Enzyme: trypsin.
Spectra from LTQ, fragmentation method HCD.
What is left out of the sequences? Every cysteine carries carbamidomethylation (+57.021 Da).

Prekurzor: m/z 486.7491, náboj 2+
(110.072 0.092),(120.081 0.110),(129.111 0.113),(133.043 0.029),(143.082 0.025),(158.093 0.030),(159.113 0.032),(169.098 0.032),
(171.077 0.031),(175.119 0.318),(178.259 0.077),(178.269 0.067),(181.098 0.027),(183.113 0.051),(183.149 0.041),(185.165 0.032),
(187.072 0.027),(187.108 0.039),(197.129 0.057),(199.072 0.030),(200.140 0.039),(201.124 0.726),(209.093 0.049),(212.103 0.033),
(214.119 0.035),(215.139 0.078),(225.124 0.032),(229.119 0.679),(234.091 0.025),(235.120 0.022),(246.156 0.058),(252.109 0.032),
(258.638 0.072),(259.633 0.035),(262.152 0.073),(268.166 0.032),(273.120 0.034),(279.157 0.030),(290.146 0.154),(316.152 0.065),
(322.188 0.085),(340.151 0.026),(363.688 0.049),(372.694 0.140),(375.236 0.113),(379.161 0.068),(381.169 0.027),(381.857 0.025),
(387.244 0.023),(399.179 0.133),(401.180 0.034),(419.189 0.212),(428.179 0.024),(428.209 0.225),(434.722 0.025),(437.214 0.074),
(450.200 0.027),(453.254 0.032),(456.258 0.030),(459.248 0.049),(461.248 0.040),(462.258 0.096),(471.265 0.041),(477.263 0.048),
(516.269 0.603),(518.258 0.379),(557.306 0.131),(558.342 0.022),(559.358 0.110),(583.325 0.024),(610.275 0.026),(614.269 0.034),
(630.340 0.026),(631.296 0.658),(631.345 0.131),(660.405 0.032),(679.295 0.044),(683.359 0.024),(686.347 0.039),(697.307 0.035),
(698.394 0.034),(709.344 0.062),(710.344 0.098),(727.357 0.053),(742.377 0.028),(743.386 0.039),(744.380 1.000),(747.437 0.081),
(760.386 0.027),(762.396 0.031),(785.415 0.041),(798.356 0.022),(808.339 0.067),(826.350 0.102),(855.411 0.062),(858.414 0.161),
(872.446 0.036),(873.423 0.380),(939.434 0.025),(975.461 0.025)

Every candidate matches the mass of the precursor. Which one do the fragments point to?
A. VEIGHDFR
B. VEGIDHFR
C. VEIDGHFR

C fits best.

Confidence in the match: high, 99%
Labelled peaks:
  175.119 y1
  322.188 y2
  459.248 y3
  516.269 y4
  258.638 y4^2
  631.296 y5
  316.152 y5^2
  744.380 y6
  372.694 y6^2
  873.423 y7
  437.214 y7^2
  229.119 b2
  158.093 y1-NH3
  614.269 y5-NH3
  727.357 y6-NH3
  363.688 y6-H2O^2
  855.411 y7-H2O
  428.209 y7-H2O^2
  201.124 a2
  110.072 immonium H
  120.081 immonium F